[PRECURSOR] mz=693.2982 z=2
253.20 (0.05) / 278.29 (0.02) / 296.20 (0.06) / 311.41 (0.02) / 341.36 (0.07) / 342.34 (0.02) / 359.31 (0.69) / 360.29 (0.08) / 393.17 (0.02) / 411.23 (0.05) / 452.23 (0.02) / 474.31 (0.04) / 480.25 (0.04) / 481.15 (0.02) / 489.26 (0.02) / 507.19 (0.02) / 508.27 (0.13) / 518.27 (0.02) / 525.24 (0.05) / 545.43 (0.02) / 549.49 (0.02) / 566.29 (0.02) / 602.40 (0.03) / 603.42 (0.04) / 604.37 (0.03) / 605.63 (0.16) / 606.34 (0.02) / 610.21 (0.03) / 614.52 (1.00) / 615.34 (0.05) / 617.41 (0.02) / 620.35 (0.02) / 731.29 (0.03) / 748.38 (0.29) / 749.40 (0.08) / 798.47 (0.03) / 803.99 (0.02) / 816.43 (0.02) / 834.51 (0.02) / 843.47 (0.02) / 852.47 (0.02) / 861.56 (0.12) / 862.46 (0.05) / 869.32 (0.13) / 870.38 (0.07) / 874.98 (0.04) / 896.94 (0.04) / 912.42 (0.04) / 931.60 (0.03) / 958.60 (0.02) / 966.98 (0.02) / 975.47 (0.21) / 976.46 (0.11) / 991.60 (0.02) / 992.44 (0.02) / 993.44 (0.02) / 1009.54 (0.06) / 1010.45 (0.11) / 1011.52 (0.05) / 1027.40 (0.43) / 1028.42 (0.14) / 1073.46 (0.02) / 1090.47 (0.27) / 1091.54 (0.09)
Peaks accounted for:
359.31 → y3
474.31 → y4
748.38 → y6
861.56 → y7
975.47 → y8
1090.47 → y9
614.52 → y10²⁺
296.20 → b3
411.23 → b4
525.24 → b5
798.47 → b7
912.42 → b8
1027.40 → b9
731.29 → y6-NH3
843.47 → y7-H2O
278.29 → b3-H2O
393.17 → b4-H2O
507.19 → b5-H2O
508.27 → b5-NH3
620.35 → b6-H2O
1009.54 → b9-H2O
1010.45 → b9-NH3
360.29 → y3 M+1
749.40 → y6 M+1
862.46 → y7 M+1
976.46 → y8 M+1
1011.52 → b9-NH3 M+1
1028.42 → b9 M+1
1091.54 → y9 M+1
Shortlist:
  TGHDNLC[Carbamidomethyl]NDPSR (0.99)
Modified residues: carbamidomethylation on C7
Molecular formula: C53H84N20O22S
Precursor error: +2.1 ppm
Intensity explained: 78%
Protein: alcohol dehydrogenase (B9G79_05205, A0A1Z3N6D6)
Species: Bdellovibrio bacteriovorus
Order not shown by the fragments: T1-G2, P10-R12

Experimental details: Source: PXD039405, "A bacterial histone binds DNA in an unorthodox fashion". Digestion: trypsin. Fragmentation type: CID. Fragment masses are of low resolution, good to about 0.5 m/z.